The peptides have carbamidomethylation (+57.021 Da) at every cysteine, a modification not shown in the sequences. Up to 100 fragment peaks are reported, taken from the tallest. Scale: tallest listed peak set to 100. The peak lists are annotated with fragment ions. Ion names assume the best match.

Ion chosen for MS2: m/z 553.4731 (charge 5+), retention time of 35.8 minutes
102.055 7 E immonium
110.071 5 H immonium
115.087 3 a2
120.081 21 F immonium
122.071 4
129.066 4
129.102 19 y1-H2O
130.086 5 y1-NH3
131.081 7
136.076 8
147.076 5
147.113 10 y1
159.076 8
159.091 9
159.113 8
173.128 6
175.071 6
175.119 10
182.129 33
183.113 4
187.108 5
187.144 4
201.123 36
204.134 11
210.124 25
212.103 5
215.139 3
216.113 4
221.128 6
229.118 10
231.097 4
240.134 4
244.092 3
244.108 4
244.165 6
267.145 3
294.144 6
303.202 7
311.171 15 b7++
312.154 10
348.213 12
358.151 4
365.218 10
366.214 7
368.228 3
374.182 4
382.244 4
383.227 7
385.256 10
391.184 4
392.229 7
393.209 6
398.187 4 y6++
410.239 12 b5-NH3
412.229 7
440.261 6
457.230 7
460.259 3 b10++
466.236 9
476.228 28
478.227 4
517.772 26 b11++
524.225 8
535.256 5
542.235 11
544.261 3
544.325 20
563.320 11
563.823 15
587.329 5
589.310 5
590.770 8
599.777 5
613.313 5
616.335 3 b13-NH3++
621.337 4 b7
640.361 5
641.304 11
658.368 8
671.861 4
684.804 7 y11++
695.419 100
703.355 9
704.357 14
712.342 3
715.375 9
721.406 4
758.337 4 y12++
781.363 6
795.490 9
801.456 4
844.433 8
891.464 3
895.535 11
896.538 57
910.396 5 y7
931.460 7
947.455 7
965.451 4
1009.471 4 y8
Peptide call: AAVKGHGAINDLTFTEEVDMKEMEK (0.90)
Modifications: none
Calculated mass: 2762.3255 Da
Mass error: +1.3 ppm
Matched intensity: 17%
Backbone bonds with an ion: 9 of 24
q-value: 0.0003
Precursor neutral mass: 2762.329 Da
Order not shown by the fragments: A1-G7, A8-N10, L12-T13, T15-E17, M20-E24

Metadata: Digestion was done with trypsin. The peptides were measured on Q Exactive HF-X.